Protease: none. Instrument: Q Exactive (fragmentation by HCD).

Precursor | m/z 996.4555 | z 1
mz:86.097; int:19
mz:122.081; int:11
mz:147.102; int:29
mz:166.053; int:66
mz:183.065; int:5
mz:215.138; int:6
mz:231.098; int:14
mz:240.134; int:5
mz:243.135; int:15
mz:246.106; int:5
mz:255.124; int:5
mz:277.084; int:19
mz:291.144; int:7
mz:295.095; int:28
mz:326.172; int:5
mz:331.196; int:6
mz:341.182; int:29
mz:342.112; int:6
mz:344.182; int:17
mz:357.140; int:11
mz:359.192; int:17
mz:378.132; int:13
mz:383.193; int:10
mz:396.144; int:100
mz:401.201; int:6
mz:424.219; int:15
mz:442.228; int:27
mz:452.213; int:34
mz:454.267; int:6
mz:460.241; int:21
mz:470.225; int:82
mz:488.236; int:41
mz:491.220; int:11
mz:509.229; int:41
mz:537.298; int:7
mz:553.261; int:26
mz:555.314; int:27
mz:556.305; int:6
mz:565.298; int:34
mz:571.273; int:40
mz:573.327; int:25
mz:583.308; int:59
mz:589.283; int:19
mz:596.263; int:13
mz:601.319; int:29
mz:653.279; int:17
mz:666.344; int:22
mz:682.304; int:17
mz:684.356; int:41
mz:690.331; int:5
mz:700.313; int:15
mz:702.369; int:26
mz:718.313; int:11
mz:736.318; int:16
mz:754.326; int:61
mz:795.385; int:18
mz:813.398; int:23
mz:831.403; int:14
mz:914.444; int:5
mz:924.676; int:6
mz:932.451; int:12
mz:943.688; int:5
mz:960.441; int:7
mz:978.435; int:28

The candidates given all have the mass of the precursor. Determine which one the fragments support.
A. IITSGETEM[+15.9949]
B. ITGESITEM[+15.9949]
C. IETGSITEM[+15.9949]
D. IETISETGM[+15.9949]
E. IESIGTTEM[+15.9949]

Candidate C, IETGSITEM[+15.9949]. Counting the matched b and y ions gives 6 for A, 11 for B, 14 for C, 6 for D and 8 for E.

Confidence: 0.99
Peak identities: 86.097 is L/I immonium, 166.053 is y_1, 215.138 is a_2, 231.098 is y_2-CH4SO, 243.135 is b_2, 246.106 is internal-TGS, 277.084 is y_2-H2O, 295.095 is y_2, 344.182 is b_3, 359.192 is internal-TGSI, 378.132 is y_3-H2O, 383.193 is b_4-H2O, 396.144 is y_3, 401.201 is b_4, 460.241 is a_5, 470.225 is b_5-H2O, 488.236 is b_5, 491.220 is y_4-H2O, 509.229 is y_4, 573.327 is a_6, 583.308 is b_6-H2O, 589.283 is y_6-CH4SO, 596.263 is y_5, 601.319 is b_6, 653.279 is y_6, 684.356 is b_7-H2O, 690.331 is y_7-CH4SO, 702.369 is b_7, 736.318 is y_7-H2O, 754.326 is y_7, 813.398 is b_8-H2O, 831.403 is b_8, 978.435 is prec-H2O